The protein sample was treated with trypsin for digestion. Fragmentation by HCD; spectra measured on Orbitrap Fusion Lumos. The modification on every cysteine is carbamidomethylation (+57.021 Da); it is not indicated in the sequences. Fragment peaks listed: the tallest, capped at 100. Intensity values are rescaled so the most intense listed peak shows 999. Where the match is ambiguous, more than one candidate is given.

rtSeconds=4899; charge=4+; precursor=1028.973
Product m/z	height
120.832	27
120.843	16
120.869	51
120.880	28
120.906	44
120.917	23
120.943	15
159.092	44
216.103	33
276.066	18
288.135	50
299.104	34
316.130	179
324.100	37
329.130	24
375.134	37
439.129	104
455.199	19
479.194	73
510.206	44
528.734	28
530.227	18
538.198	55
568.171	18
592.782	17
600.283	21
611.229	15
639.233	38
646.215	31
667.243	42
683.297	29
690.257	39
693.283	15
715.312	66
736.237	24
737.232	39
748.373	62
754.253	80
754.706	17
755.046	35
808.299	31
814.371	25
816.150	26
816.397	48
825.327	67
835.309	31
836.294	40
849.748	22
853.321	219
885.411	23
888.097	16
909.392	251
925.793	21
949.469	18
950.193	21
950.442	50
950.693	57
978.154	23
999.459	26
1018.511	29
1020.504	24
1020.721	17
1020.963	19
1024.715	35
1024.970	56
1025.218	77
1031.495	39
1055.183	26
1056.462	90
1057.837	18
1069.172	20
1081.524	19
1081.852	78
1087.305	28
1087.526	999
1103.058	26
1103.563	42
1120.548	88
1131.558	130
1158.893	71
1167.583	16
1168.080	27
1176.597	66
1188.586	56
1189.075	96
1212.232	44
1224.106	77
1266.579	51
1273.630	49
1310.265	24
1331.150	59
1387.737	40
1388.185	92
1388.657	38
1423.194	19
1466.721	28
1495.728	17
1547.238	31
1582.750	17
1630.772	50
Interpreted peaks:
y6+	683.30
y8+ +PE	909.39
y8++	455.20
y9+ +F	1056.46
y9++	528.73
y10++ +K	592.78
y13+ +PLT	1495.73
y13++	748.37
y18++	1018.51
y20++ +PE	1131.56
y20+++	754.71
y21++ +N	1188.59
y22++ +A	1224.11
y22+++	816.40
y23++ +V	1273.63
y24++ +D	1331.15
y26++ +AL	1423.19
y27++ +S	1466.72
y27+++	978.15
y28+++ +C	1031.50
y29+++ +A	1055.18
y30++ +P	1630.77
y30+++	1087.53
y31+++ +V	1120.55
y32+++ +D	1158.89
y34+++ +YC	1266.58
y34++++	950.19
b2+ +WE	316.13
b3+ +Y	479.19
b4+ +C	639.23
b5+ +D	754.25
b6+ +V	853.32
b32+++	1212.23
b5-H2O+	736.24
b6-H2O+	835.31
a2+	288.14
a4+	611.23
a6+	825.33
prec-NH3++++	1024.72
internal CD	276.07
internal YC	324.10
internal PAC	329.13
internal CDV	375.13
internal YCD	439.13
internal YCDV	538.20
internal EYCD	568.17
internal PACSAL	600.28
imm W	159.09
y20+++ isotope	755.05
y34++++ isotope	950.44
y34++++ 2nd isotope	950.69
prec-NH3++++ isotope	1024.97
prec-NH3++++ 2nd isotope	1025.22
Rank 1: WEYCDVPACSALDVANPEGRPTEPLTKFPEFGSCGR
Conf.: 99%
Chemical formula: C179H266N48O58S3
Calculated monoisotopic mass: 4111.8503 Da
Explained intensity: 71%
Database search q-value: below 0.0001
Observed mass: 4111.863 Da
Residues the ladder does not order: W1-E2, A11-L12, P17-E18, G19-E23, P24-T26, P29-E30, F31-G32, S33-R36